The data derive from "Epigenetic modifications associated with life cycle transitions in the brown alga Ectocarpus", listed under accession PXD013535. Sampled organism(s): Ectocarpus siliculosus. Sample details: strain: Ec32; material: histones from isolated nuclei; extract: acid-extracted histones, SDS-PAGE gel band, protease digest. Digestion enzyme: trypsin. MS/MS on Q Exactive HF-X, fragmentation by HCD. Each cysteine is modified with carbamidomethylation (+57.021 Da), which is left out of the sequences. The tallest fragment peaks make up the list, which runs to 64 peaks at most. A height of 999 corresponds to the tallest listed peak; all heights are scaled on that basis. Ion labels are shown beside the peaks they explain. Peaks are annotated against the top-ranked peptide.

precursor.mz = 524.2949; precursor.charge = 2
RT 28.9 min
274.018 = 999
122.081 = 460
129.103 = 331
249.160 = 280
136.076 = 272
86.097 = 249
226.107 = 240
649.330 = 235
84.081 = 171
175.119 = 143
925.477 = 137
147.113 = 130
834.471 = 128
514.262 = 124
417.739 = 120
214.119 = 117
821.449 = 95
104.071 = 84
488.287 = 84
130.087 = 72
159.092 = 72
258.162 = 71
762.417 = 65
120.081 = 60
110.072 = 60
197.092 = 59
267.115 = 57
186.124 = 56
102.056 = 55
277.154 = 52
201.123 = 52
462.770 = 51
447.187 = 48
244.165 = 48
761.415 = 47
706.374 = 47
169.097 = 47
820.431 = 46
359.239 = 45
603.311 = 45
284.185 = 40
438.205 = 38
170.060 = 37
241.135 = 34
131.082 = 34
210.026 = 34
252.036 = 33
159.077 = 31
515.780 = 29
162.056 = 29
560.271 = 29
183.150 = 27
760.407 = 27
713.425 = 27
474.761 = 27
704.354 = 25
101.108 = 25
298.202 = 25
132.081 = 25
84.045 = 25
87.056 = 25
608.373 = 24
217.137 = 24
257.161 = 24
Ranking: none found
Observed mass: 1046.575 Da